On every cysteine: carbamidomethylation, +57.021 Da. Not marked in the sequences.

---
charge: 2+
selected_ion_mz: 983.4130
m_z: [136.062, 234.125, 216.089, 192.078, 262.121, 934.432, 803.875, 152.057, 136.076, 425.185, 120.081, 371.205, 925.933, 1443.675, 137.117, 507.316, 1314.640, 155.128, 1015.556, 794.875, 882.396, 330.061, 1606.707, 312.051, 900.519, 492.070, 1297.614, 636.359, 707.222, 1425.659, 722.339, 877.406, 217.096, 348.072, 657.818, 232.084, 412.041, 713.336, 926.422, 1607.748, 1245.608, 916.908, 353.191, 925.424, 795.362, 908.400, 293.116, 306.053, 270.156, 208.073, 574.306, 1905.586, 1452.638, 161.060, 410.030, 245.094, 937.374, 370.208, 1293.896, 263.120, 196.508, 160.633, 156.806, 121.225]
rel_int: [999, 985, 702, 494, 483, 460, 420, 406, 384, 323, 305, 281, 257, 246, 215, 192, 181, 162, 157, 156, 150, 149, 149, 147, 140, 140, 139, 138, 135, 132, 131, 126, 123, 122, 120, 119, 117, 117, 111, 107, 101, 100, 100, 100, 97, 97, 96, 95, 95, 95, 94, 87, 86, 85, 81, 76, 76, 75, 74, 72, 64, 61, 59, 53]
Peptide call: NFYES[Phospho]DDDQK[Label:13C(6)15N(2)]EK[Label:13C(6)15N(2)]TDK[Label:13C(6)15N(2)], probability 0.99
Calculated monoisotopic mass: 1964.8103 Da
Precursor error: +0.6 ppm
Explained intensity: 47%
Species: Homo sapiens
Neutral mass: 1964.811 Da
Order taken from the database: N1-F2, E4-S5, D8-K10
Fragment ions:
* 120.081 = imm(F)
* 136.076 = imm(Y)
* 137.117 = y1-H2O
* 155.128 = y1
* 234.125 = a2
* 245.094 = b2-NH3
* 262.121 = b2
* 263.120 = b2 iso1
* 270.156 = y2
* 293.116 = internal-YE
* 353.191 = y3-H2O
* 371.205 = y3
* 425.185 = b3
* 507.316 = y4
* 636.359 = y5
* 657.818 = y11-H3PO4++
* 722.339 = y12-H3PO4++
* 803.875 = y13-H3PO4++
* 877.406 = y14-H3PO4++
* 934.432 = p-H3PO4++
* 1015.556 = y8
* 1245.608 = y10
* 1314.640 = y11-H3PO4
* 1443.675 = y12-H3PO4

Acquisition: The material is from Homo sapiens. The instrument was Orbitrap Fusion.